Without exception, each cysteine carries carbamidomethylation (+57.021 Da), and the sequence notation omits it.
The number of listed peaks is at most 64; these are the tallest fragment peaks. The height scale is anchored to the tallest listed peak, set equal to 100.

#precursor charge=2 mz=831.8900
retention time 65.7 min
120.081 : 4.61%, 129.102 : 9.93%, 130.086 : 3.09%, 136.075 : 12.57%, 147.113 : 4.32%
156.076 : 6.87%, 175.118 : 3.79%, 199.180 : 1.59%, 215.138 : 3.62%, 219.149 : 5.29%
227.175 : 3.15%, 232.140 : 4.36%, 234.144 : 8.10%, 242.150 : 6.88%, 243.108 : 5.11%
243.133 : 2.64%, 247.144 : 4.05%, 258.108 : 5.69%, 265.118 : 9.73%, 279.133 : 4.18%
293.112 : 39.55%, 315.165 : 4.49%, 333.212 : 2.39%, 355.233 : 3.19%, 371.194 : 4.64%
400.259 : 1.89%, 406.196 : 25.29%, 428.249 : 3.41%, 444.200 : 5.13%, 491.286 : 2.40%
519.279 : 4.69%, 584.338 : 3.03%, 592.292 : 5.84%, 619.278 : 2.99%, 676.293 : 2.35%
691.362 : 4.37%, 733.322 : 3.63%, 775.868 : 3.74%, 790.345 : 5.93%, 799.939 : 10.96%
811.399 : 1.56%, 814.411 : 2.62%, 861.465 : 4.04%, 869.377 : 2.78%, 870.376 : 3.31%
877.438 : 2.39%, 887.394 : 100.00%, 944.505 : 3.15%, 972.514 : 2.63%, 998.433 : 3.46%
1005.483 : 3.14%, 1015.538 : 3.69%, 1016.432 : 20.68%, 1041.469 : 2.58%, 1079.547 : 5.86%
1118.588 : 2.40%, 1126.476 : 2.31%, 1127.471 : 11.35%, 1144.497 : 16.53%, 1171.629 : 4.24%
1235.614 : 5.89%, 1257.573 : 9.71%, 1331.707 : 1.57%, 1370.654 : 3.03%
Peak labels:
887.394	y11+
293.112	b2+
406.196	b3+
1016.432	y12+
1144.497	y13+
136.075	immonium Y
1127.471	y13-NH3+
265.118	a2+
1257.573	y14+
242.150	int LQ
790.345	y10+
258.108	int QE
444.200	y11++
519.279	b4+
371.194	int LQE
232.140	y2+
175.118	y1+
733.322	y9+
215.138	int EL-CO
998.433	y12-H2O+
870.376	y11-NH3+
355.233	int LLQ
227.175	int LL
1370.654	y15+
619.278	y7+
869.377	y11-H2O+
243.133	int EL
491.286	a4+
676.293	y8+
1126.476	y13-H2O+
199.180	int LL-CO
Likeliest peptide: YELLQEPGGGGGSGEGR (very strong)
PTMs: none; Calculated mass: 1661.7645 Da; Error: +0.6 ppm; Intensity explained: 70%; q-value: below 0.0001; Protein's organism: Mus musculus; Precursor neutral mass: 1661.765 Da

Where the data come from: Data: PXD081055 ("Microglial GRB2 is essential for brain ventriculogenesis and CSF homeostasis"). The material is from Mus musculus. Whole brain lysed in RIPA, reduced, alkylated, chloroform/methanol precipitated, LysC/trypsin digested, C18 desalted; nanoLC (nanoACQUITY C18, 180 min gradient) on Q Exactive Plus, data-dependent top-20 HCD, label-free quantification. Experimental condition: material: whole brain; genotype: wild type (Grb2 fl/fl control). The sample was digested using trypsin. Data were collected with HCD fragmentation on Q Exactive Plus.